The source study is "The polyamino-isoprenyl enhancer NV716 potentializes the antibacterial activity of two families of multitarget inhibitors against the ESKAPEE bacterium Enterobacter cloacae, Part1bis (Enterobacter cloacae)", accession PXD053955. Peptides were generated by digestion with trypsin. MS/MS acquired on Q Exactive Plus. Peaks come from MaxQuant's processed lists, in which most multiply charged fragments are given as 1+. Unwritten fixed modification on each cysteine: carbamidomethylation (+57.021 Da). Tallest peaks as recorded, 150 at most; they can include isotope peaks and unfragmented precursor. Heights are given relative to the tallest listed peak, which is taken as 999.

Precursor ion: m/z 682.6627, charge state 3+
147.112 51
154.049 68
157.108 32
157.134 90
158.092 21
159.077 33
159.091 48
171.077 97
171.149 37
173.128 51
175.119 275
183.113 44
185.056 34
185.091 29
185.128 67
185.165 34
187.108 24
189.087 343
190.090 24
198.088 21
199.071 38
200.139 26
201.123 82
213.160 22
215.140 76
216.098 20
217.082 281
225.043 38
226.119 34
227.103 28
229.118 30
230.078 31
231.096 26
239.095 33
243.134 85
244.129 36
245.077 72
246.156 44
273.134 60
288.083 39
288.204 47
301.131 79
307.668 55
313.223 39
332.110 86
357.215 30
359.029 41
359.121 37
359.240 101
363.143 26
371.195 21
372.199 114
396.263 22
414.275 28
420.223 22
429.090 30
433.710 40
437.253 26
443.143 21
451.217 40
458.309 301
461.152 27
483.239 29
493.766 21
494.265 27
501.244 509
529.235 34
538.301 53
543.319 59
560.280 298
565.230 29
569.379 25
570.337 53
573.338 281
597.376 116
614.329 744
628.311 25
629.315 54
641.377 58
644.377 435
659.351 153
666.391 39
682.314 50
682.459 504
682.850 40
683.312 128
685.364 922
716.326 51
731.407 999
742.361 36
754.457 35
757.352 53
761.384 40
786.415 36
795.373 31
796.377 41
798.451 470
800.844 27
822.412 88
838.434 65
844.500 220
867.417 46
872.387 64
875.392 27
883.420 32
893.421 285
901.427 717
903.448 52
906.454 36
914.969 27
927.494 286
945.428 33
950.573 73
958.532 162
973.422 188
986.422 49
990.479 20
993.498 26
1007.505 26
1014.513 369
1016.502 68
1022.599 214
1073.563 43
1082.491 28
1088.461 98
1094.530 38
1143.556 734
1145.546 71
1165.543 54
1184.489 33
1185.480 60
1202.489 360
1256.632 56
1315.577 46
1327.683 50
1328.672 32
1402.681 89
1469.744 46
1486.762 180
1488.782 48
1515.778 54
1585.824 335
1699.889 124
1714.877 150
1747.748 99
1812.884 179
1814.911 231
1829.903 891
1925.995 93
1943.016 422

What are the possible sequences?
SEDEVRQEN[+0.9840]NLSADVALR
Certainty: near certain, 98%
Close rivals: none close

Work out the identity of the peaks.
[(157.108, "y1-H2O"), (158.092, "y1-NH3"), (175.119, "y1"), (189.087, "a2"), (190.090, "a2 iso1"), (199.071, "b2-H2O"), (217.082, "b2"), (288.204, "y2"), (332.110, "b3"), (359.121, "int. EN[+0.9840]N"), (359.240, "y3"), (443.143, "b4-H2O"), (458.309, "y4"), (461.152, "b4"), (529.235, "int. RQEN[+0.9840]"), (573.338, "y5"), (644.377, "y6"), (716.326, "b6"), (731.407, "y7"), (844.500, "y8"), (906.454, "y16-H2O^2+"), (945.428, "a8"), (958.532, "y9"), (973.422, "b8"), (1073.563, "y10"), (1088.461, "b9"), (1184.489, "b10-H2O"), (1185.480, "b10-NH3"), (1202.489, "b10"), (1315.577, "b11"), (1469.744, "y13-NH3"), (1486.762, "y13"), (1585.824, "y14"), (1714.877, "y15"), (1812.884, "y16-NH3"), (1829.903, "y16")]

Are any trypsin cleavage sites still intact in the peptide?
No cut occurred after R6, so the count is 1.